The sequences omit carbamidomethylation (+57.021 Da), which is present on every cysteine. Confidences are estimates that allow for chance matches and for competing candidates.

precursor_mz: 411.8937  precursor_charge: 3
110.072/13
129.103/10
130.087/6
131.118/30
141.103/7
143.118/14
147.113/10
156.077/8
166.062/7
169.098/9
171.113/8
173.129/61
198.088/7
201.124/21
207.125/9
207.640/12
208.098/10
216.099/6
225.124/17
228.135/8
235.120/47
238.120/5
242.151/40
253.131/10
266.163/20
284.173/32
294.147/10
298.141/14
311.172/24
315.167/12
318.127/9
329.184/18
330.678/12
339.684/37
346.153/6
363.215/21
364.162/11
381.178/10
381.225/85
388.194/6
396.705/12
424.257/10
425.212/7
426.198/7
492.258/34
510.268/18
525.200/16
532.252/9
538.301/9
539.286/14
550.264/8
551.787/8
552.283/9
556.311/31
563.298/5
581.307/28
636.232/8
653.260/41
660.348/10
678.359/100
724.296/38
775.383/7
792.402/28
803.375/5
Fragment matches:
m/z 147.11: y1
m/z 284.17: y2
m/z 381.23: y3
m/z 510.27: y4
m/z 581.31: y5
m/z 678.36: y6
m/z 339.68: y6(2+)
m/z 792.40: y7
m/z 396.71: y7(2+)
m/z 242.15: b2
m/z 329.18: b3
m/z 556.31: b5
m/z 129.10: y1-H2O
m/z 130.09: y1-NH3
m/z 266.16: y2-H2O
m/z 363.22: y3-H2O
m/z 492.26: y4-H2O
m/z 563.30: y5-H2O
m/z 660.35: y6-H2O
m/z 330.68: y6-H2O(2+)
m/z 775.38: y7-NH3
m/z 388.19: y7-NH3(2+)
m/z 551.79: y10-H2O(2+)
m/z 552.28: y10-NH3(2+)
m/z 225.12: b2-NH3
m/z 311.17: b3-H2O
m/z 424.26: b4-H2O
m/z 538.30: b5-H2O
m/z 539.29: b5-NH3
m/z 141.10: int. PA-CO
m/z 169.10: int. PA
m/z 173.13: int. SI-CO
m/z 198.09: int. QS-H2O
m/z 201.12: int. SI
m/z 207.13: int. PH-CO
m/z 216.10: int. QS
m/z 228.14: int. IN
m/z 235.12: int. PH
m/z 298.14: int. PAE
m/z 315.17: int. SIN
m/z 346.15: int. EPH-H2O
m/z 364.16: int. EPH
m/z 532.25: int. PAEPH
m/z 110.07: imm. H
Best match: LQSINPAEPHK (near certain)
Modifications: none
Formula: C54H88N16O17
Theoretical neutral mass: 1232.6513 Da
Matched intensity: 77%
Backbone bonds with an ion: 9 of 10
Source protein: Semaphorin-7A (SEMA7A, O75326)
Measured neutral mass: 1232.659 Da

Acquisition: Taxonomy: Homo sapiens. Spectra were acquired by HCD fragmentation.